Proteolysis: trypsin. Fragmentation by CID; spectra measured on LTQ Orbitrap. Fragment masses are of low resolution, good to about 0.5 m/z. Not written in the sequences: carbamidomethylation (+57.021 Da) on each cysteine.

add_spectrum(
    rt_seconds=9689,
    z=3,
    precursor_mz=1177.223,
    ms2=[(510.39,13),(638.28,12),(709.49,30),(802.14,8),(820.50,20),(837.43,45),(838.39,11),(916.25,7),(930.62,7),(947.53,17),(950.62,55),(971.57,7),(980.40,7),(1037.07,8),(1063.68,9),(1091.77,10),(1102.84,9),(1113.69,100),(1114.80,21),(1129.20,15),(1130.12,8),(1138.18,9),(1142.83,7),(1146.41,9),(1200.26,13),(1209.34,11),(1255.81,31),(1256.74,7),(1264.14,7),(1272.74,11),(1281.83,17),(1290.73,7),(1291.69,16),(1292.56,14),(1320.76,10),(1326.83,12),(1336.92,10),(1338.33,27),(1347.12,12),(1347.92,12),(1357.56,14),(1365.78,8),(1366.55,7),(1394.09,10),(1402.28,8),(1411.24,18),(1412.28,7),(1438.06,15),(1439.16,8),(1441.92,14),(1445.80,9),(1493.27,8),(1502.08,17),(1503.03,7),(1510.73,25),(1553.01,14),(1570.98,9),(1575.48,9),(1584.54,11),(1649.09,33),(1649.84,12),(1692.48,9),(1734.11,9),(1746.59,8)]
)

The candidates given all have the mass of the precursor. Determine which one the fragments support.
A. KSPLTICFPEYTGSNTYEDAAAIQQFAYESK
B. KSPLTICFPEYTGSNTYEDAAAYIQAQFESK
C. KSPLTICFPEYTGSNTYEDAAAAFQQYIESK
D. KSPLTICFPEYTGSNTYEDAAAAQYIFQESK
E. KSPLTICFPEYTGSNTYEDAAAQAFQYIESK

B. Tally of matched b and y ions: 23 for A, 30 for B, 21 for C, 22 for D and 22 for E.

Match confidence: 99%
Labelled peaks: 510.39: y4+, 638.28: y5+, 709.49: y6+, 820.50: y7-NH3+, 837.43: y7+, 838.39: y7+ isotope, 930.62: b8-NH3+, 947.53: b8+, 950.62: y8+, 971.57: b17-H2O++, 980.40: b17++, 1102.84: b19++, 1113.69: y9+, 1114.80: y9+ isotope, 1129.20: b20-H2O++, 1138.18: b20++, 1200.26: b22-H2O++, 1209.34: b22++, 1255.81: y11+, 1256.74: y11+ isotope, 1281.83: b23-H2O++, 1290.73: b23++, 1326.83: y12+, 1336.92: b11+, 1338.33: b24-H2O++, 1347.12: b24++, 1365.78: y24++, 1402.28: b25-H2O++, 1411.24: b25++, 1438.06: b26-H2O++ or b12+, 1441.92: y13+, 1445.80: y25++, 1493.27: y26-H2O++, 1502.08: b27-H2O++ or y26++, 1510.73: b27++, 1553.01: y27++, 1570.98: y14+, 1575.48: b28-H2O++, 1584.54: b28++, 1649.09: b29++, 1692.48: b30++ or y30-H2O++, 1734.11: y15+